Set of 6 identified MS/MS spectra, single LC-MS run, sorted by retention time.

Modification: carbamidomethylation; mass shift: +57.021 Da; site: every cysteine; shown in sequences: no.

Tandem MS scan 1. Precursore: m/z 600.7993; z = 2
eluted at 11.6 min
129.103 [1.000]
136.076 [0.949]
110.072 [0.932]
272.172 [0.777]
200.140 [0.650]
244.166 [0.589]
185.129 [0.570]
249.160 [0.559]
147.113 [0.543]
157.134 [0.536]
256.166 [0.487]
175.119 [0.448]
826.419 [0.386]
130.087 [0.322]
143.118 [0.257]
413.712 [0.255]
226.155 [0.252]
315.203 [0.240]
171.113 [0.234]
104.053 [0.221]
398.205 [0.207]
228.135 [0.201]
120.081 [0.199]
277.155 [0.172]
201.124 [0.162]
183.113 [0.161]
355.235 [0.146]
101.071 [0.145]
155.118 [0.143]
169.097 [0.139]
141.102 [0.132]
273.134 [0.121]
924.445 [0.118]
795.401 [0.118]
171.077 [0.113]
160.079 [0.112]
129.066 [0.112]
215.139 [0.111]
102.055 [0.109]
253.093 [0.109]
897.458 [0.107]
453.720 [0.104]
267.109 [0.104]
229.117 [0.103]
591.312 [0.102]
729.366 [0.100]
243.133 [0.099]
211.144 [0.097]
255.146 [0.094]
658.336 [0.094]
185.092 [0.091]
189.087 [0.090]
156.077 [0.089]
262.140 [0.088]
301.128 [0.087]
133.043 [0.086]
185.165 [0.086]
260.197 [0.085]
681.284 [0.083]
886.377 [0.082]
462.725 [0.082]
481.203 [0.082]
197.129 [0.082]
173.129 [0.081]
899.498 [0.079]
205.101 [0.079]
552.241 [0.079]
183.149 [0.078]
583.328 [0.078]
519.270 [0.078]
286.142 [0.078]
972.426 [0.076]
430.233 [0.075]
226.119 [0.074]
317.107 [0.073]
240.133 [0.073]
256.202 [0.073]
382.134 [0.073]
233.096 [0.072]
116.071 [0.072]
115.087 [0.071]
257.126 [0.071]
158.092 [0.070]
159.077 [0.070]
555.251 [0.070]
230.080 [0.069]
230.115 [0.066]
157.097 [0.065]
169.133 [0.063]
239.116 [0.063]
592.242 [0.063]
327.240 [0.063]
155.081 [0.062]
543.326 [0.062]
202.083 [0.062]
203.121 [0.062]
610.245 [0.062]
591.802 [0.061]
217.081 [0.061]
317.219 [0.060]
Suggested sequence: YLEHDIDAPK
Confidence: 99%
PTMs: none
Explained intensity: 38%
Observed mass: 1199.584 Da
Fragment matches: 102.055 (E immonium), 110.072 (H immonium), 129.103 (y1-18), 130.087 (y1-17), 136.076 (Y immonium), 147.113 (y1), 226.155 (y2-18), 244.166 (y2), 249.160 (a2), 277.155 (b2), 315.203 (y3), 382.134 (internal EHD), 398.205 (y7^2), 430.233 (y4), 453.720 (y8-18^2), 462.725 (y8^2), 481.203 (internal HDID), 519.270 (y9^2), 658.336 (y6), 795.401 (y7), 924.445 (y8)

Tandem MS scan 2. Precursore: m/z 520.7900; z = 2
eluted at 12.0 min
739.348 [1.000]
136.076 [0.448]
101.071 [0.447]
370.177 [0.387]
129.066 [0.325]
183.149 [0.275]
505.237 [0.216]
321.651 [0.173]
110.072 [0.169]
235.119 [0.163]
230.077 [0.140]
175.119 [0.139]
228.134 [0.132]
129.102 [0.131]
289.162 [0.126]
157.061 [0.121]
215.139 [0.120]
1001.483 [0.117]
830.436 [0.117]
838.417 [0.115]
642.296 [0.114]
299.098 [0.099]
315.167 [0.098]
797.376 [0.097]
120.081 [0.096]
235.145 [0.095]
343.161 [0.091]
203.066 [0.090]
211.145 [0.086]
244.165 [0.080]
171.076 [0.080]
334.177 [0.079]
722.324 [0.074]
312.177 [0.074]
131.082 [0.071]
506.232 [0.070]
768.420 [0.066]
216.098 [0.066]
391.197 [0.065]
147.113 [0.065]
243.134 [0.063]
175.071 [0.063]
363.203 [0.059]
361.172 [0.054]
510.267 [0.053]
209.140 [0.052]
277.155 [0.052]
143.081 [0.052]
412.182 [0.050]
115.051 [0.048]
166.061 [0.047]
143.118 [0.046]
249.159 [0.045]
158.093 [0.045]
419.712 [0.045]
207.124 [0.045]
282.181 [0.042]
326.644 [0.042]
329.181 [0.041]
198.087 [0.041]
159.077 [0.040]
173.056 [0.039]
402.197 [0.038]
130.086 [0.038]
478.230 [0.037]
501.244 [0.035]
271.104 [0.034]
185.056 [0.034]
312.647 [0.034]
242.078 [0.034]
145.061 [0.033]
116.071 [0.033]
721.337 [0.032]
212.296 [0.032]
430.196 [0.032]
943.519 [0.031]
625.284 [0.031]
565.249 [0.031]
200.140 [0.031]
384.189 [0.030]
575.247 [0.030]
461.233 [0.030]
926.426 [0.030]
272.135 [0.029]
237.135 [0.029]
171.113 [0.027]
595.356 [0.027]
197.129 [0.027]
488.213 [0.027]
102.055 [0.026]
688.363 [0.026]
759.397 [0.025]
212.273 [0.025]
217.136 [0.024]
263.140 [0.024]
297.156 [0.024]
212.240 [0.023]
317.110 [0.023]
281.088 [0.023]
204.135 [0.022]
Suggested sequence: PIAANLDQAK
Confidence: 85%
Not ruled out: none of these, 15%
PTMs: none
Explained intensity: 16%
Observed mass: 1039.565 Da
Fragment matches: 101.071 (Q immonium), 129.102 (y1-18), 130.086 (y1-17), 147.113 (y1), 183.149 (a2), 200.140 (y2-18), 211.145 (b2), 282.181 (b3), 329.181 (y3-17), 461.233 (y4), 688.363 (y6), 759.397 (y7), 830.436 (y8), 943.519 (y9)

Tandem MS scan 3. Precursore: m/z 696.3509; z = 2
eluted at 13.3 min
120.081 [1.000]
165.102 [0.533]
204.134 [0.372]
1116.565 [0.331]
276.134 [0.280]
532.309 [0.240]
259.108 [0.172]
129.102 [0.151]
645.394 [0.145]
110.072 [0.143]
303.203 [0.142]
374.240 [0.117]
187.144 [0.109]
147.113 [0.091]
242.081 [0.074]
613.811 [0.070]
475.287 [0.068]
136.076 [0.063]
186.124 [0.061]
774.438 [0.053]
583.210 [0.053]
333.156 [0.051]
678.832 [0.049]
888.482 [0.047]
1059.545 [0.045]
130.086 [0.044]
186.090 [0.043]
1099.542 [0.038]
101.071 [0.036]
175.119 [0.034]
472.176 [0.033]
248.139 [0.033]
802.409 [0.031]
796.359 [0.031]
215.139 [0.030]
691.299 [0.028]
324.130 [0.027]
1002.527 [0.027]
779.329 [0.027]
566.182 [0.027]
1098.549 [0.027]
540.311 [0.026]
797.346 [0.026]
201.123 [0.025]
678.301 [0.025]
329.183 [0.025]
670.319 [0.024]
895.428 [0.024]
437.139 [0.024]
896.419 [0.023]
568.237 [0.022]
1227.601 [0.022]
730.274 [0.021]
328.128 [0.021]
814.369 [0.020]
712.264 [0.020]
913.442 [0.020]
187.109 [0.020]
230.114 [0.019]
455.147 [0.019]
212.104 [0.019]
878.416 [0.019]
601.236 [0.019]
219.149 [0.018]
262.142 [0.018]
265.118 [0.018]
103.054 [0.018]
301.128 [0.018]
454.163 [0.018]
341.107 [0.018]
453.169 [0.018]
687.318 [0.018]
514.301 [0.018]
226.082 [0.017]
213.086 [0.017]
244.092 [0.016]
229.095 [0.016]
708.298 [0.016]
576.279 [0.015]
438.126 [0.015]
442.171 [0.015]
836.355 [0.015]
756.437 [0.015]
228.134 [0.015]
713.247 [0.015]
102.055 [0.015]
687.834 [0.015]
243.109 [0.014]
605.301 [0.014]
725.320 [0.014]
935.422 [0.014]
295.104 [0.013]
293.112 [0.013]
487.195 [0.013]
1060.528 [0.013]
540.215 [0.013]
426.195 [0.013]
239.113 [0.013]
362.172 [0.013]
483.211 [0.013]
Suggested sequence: FQGGNNELGTAVGK
Confidence: 99%
PTMs: none
Explained intensity: 65%
Observed mass: 1390.687 Da
Fragment matches: 101.071 (Q immonium), 102.055 (E immonium), 120.081 (F immonium), 129.102 (y1-18), 130.086 (y1-17), 147.113 (y1), 186.124 (y2-18), 187.109 (y2-17), 204.134 (y2), 212.104 (internal GTA-18), 226.082 (internal NE-18), 228.134 (internal AVG), 229.095 (internal NN), 230.114 (internal GTA), 243.109 (internal QGG), 244.092 (internal NE), 248.139 (a2), 259.108 (b2-17), 276.134 (b2), 303.203 (y3), 329.183 (internal GTAV), 333.156 (b3), 374.240 (y4), 475.287 (y5), 487.195 (b5-17), 514.301 (y6-18), 532.309 (y6), 601.236 (b6-17), 613.811 (y13-18^2), 645.394 (y7), 687.834 (precursor-17^2), 730.274 (b7-17), 774.438 (y8), 888.482 (y9), 1002.527 (y10), 1059.545 (y11), 1098.549 (y12-18), 1099.542 (y12-17), 1116.565 (y12), 1227.601 (y13-17)

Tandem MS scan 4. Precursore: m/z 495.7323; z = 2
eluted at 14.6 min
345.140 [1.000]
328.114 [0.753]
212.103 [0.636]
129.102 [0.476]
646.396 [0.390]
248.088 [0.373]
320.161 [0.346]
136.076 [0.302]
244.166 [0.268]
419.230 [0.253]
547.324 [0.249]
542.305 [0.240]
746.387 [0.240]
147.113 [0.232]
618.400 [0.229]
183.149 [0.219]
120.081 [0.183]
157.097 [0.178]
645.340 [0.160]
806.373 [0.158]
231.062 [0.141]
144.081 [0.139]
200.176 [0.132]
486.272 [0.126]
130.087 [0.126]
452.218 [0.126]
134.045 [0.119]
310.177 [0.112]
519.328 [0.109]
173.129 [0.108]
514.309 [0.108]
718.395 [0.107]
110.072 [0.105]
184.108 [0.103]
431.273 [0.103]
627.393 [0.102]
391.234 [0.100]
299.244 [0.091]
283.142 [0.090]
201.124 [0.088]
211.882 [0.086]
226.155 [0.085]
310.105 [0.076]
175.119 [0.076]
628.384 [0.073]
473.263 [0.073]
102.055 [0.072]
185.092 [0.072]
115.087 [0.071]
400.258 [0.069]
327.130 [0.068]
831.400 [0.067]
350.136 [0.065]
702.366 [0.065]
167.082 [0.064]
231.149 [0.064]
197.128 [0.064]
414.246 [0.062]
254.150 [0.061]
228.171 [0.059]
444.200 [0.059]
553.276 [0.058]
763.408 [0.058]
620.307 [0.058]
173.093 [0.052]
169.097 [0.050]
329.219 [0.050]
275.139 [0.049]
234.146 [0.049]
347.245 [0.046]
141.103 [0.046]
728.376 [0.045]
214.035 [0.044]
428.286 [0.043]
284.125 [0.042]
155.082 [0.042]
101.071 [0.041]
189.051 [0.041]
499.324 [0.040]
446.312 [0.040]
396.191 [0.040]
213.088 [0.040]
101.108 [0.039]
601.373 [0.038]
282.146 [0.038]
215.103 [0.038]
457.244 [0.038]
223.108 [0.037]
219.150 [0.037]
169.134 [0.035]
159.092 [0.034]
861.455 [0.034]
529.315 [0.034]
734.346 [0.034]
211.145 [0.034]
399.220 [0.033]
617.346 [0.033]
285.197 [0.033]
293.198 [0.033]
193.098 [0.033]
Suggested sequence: SPGEYFYK
Confidence: 85%
Not ruled out: none of these, 15%
PTMs: none
Explained intensity: 18%
Observed mass: 989.450 Da
Fragment matches: 101.108 (K immonium), 102.055 (E immonium), 120.081 (F immonium), 129.102 (y1-18), 130.087 (y1-17), 136.076 (Y immonium), 147.113 (y1), 157.097 (a2), 167.082 (b2-18), 185.092 (b2), 310.177 (y2), 452.218 (y7^2), 457.244 (y3), 620.307 (y4), 806.373 (y6)

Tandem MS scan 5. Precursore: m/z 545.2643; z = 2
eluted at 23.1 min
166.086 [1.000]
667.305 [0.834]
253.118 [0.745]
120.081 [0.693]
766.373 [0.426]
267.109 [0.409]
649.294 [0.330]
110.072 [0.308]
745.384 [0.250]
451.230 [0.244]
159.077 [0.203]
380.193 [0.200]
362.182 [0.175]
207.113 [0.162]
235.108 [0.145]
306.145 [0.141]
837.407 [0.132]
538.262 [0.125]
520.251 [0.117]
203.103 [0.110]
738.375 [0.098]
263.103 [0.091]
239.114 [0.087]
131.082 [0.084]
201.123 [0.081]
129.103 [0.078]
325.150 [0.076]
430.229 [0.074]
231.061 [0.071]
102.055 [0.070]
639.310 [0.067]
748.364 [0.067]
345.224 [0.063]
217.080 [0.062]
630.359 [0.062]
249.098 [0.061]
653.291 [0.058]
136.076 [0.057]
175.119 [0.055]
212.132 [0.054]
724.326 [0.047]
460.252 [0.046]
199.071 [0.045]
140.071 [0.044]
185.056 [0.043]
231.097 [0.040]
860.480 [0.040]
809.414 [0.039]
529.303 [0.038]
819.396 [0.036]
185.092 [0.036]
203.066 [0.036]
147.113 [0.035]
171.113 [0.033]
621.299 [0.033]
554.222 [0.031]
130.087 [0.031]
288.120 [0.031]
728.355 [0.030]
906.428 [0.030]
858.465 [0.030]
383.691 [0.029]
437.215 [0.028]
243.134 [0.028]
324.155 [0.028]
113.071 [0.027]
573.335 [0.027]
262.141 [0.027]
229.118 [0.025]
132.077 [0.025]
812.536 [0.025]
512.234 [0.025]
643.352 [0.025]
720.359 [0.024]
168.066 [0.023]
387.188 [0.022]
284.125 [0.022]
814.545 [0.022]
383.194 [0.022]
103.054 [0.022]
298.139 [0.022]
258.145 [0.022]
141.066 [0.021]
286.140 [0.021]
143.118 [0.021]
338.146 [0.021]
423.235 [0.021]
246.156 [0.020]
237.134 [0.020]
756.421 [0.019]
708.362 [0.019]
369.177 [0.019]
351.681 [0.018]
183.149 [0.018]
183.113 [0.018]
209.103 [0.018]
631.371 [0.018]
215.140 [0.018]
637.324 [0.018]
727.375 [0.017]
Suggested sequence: HEIASEVASF
Confidence: 99%
PTMs: none
Explained intensity: 75%
Observed mass: 1088.514 Da
Fragment matches: 102.055 (E immonium), 110.072 (H immonium), 120.081 (F immonium), 131.082 (internal AS-28), 141.066 (internal AS-18), 143.118 (internal VA-28), 159.077 (internal AS), 166.086 (y1), 171.113 (internal VA), 201.123 (internal EV-28), 215.140 (internal EI-28), 229.118 (internal EV), 235.108 (y2-18), 239.114 (a2), 243.134 (internal EI), 249.098 (b2-18), 253.118 (y2), 258.145 (internal VAS), 267.109 (b2), 288.120 (internal ASE), 306.145 (y3-18), 324.155 (y3), 325.150 (b6-18^2), 362.182 (b3-18), 380.193 (b3), 383.691 (b7^2), 387.188 (internal ASEV), 423.235 (a4), 451.230 (b4), 520.251 (b5-18), 538.262 (b5), 639.310 (a6), 649.294 (b6-18), 667.305 (b6), 738.375 (a7), 748.364 (b7-18), 766.373 (b7), 809.414 (a8), 819.396 (b8-18), 837.407 (b8), 906.428 (b9-18)

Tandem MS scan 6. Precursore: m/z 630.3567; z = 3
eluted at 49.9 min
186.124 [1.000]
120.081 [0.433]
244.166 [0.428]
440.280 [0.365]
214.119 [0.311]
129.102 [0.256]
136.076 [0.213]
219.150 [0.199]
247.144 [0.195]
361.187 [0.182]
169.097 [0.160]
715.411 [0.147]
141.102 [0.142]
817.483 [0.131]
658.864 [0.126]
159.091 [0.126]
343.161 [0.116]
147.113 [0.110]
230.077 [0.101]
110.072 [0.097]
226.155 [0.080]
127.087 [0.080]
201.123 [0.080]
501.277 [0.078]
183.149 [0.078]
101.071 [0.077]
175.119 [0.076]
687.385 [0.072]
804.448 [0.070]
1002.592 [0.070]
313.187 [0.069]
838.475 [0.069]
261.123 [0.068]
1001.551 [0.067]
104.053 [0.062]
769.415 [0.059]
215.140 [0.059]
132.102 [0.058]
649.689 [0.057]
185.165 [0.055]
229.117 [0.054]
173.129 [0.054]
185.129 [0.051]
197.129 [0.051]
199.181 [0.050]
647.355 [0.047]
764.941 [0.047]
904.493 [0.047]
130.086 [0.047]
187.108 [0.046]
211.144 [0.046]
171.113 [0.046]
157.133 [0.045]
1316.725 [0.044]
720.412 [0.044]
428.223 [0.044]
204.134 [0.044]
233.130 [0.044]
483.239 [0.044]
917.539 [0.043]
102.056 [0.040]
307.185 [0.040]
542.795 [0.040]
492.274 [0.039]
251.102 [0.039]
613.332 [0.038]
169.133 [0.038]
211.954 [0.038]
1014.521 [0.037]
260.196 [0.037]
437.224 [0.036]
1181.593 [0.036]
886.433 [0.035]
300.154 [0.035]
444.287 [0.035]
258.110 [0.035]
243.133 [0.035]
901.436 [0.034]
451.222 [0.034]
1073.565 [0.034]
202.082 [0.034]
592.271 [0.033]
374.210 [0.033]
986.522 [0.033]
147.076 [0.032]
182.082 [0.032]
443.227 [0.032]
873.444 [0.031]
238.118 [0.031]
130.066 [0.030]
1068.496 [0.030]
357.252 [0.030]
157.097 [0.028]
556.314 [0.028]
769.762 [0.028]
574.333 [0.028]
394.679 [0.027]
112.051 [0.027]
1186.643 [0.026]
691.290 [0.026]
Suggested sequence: NVFVIGEQGKPYISLPK
Confidence: 99%
PTMs: none
Explained intensity: 58%
Observed mass: 1888.048 Da
Fragment matches: 101.071 (Q immonium), 102.056 (E immonium), 120.081 (F immonium), 129.102 (y1-18), 130.086 (y1-17), 136.076 (Y immonium), 147.113 (y1), 171.113 (internal IG), 173.129 (internal IS-28), 183.149 (internal LP-28), 186.124 (a2), 201.123 (internal IS), 211.144 (internal LP), 214.119 (b2), 219.150 (internal VF-28), 226.155 (y2-18), 233.130 (internal PY-28), 244.166 (y2), 247.144 (internal VF), 258.110 (internal EQ), 261.123 (internal PY), 300.154 (internal IGE), 357.252 (y3), 361.187 (b3), 374.210 (internal PYI), 443.227 (b4-17), 444.287 (y4), 556.314 (b5-17), 613.332 (b6-17), 658.864 (y12^2), 715.411 (y13^2), 764.941 (y14^2), 817.483 (y7), 838.475 (y15^2), 1002.592 (y9), 1316.725 (y12)

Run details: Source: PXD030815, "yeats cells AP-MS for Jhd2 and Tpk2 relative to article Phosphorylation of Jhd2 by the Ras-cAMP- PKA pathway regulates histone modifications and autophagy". Organism(s): Saccharomyces cerevisiae. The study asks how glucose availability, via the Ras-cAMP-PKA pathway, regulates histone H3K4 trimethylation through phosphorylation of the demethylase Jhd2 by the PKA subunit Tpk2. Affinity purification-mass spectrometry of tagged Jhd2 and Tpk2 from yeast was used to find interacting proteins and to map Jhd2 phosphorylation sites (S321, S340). Sample conditions: material: affinity-purified protein complexes from cell lysate; medium: YPD rich medium; time: grown to OD600 1.0; extract: anti-FLAG or IgG bead affinity purification, on-bead trypsin digest. Proteins were subjected to digestion with trypsin. Tandem mass spectra were obtained on Q Exactive HF by means of HCD fragmentation.